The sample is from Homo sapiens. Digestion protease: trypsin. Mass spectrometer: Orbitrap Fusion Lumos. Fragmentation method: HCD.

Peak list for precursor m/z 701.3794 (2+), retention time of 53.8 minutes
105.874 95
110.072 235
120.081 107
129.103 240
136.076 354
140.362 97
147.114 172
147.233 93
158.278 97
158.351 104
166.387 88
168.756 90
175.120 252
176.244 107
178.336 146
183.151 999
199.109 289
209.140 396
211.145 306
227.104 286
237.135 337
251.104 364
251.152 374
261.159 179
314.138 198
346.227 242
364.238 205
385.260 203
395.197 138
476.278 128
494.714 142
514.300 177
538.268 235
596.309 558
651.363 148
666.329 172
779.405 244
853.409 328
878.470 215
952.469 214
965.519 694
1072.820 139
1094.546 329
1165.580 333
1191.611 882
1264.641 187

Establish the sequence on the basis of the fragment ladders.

Charge 2+ and m/z 701.3794 put the neutral mass of the precursor at 1400.744 Da.

y ions, from the C-terminus, starting at water plus a proton (19.018):
y1 147.114: +128.096 = K
y2 261.159: +114.045 = N
y4 538.268: +277.109 = a gap that fits N + Y (order open)
y5 666.329: +128.061 = Q
y6 779.405: +113.076 = L/I
y7 878.470: +99.065 = V
y8 965.519: +87.049 = S
y9 1094.546: +129.027 = E
y10 1191.611: +97.065 = P
Going from the last y ion to the whole peptide (MH+): 210.14 = a gap that fits L/I + P (order open)

Partial sequence: <210.14>PESVLQ<277.109>NK. Leu and Ile weigh the same, so both are written L.

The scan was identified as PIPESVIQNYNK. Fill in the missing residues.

- PI: calculated 210.137, observed 210.14
- NY: calculated 277.106, observed 277.109
Calculated mass 1400.730 Da; observed 1400.744 Da.

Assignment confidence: 99%
Explained peaks:
| m/z | ion |
|---|---|
| 129.103 | y1-H2O |
| 136.076 | imm. Y |
| 147.114 | y1 |
| 183.151 | a2 |
| 199.109 | internal PE-CO |
| 211.145 | b2 |
| 227.104 | internal PE |
| 261.159 | y2 |
| 314.138 | internal PES |
| 538.268 | y4 |
| 596.309 | y10++ |
| 666.329 | y5 |
| 779.405 | y6 |
| 878.470 | y7 |
| 965.519 | y8 |
| 1094.546 | y9 |
| 1191.611 | y10 |